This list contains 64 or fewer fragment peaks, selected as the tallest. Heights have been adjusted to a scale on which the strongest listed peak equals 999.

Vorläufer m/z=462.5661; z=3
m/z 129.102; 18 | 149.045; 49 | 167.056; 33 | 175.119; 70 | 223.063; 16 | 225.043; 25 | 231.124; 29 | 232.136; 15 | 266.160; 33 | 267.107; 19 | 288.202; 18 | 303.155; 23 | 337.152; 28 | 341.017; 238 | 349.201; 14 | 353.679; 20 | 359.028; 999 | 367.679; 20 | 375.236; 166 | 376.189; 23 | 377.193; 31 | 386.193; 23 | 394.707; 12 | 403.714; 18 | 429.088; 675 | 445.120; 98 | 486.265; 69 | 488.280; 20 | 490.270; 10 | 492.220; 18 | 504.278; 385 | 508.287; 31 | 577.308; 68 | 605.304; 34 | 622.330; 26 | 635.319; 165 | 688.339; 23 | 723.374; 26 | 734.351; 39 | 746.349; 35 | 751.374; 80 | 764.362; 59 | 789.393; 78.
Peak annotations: 175.119 = y1; 288.202 = y2; 375.236 = y3; 504.278 = y4; 635.319 = y5; 764.362 = y6; 266.160 = b2; 508.287 = b4; 622.330 = b5; 751.374 = b6; 376.189 = b6^2; 486.265 = y4-18; 746.349 = y6-18; 377.193 = b3-18; 605.304 = b5-17; 303.155 = b5-17^2; 734.351 = b6-17; 367.679 = b6-17^2; 723.374 = a6
Proposed peptides:
1) KHEINEMESLR, 99%
Mods: none | Molecular formula: C57H96N18O20S | Precursor error: -0.3 ppm | Matched intensity: 34% | Organism: Trichoplusia ni

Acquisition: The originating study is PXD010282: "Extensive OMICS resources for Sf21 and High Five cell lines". The study's record names Spodoptera frugiperda and Trichoplusia ni. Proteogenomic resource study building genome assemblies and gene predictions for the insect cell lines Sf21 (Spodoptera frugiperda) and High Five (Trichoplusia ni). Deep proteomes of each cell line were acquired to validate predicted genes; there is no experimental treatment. Recorded for this sample: strain: High Five; material: cells; extract: tryptic peptides, high pH reversed-phase prefractionated; method: MaxQuant Andromeda peak list, HCD FTMS. Cleavage enzyme: trypsin. The peak lists were processed by MaxQuant, which moves fragments of known charge to their 1+ m/z.